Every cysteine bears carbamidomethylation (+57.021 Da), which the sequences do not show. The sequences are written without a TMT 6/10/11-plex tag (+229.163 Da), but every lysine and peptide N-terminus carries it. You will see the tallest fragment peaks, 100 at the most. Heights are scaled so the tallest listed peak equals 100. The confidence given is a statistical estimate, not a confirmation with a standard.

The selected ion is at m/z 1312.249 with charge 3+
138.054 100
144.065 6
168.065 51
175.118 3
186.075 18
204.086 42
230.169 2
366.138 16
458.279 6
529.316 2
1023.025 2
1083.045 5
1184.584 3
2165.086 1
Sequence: LDAPTNLQFVNETDR, glycosylated (about 1972 Da of glycan, composition uncertain), taking the precursor as the M+1 isotope peak (confidence 90%)
Ions assigned: 138.054 HexNAc fragment oxonium, 168.065 HexNAc-2H2O oxonium, 204.086 HexNAc oxonium, 186.075 HexNAc-H2O oxonium, 366.138 HexHexNAc oxonium, 458.279 b2, 144.065 HexNAc fragment oxonium, 1083.045 Y1^2, 175.118 y1, 1184.584 Y2^2, 529.316 b3, 230.169 cleaved tag, 2165.086 Y1

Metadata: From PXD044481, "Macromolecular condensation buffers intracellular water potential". The biological source of the sample is Mus musculus. The sample: material: primary lung fibroblasts; tmt channels: control, hypoosmotic, hyperosmotic, low temperature, high temperature (duplicates) mixed in one run. Protease used: trypsin. Mass spectrometer: Q Exactive. Fragmentation method: HCD.